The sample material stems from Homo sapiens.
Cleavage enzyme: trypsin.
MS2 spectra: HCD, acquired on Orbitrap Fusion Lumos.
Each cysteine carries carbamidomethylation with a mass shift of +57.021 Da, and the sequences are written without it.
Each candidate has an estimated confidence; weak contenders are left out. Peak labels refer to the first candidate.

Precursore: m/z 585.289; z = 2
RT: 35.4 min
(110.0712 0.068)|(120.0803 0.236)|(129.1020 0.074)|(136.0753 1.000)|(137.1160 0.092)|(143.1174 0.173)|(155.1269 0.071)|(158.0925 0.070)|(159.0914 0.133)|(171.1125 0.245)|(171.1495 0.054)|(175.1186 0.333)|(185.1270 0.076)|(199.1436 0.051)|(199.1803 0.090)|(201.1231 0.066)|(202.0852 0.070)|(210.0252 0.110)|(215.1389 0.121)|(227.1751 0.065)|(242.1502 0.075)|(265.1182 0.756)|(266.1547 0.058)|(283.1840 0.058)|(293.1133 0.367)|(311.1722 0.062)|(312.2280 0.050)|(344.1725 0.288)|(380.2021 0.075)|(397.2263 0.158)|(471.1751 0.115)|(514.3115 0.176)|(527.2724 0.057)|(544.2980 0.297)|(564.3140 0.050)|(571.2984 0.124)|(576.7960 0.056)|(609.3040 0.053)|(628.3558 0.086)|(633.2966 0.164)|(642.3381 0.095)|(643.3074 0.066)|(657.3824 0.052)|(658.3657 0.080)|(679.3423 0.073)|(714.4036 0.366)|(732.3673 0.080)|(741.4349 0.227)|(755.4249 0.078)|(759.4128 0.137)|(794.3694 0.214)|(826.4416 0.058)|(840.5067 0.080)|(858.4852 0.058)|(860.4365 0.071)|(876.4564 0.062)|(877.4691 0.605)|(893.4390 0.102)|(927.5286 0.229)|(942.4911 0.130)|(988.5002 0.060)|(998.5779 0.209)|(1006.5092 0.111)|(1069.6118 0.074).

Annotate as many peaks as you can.
mz,ion
120.0803,imm. F
136.0753,imm. Y
137.1160,y1-H2O
143.1174,int(GI-CO)
155.1269,y1
171.1125,int(GI)
265.1182,a2
283.1840,y2
293.1133,b2
380.2021,y3-NH3
397.2263,y3
527.2724,y4-NH3
544.2980,y4
657.3824,y5
714.4036,y6
860.4365,y7-NH3
877.4691,y7
988.5002,y8-H2O
1006.5092,y8

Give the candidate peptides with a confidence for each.
YEYGIFNQK[Label:13C(6)15N(2)]
Probability correct: 0.99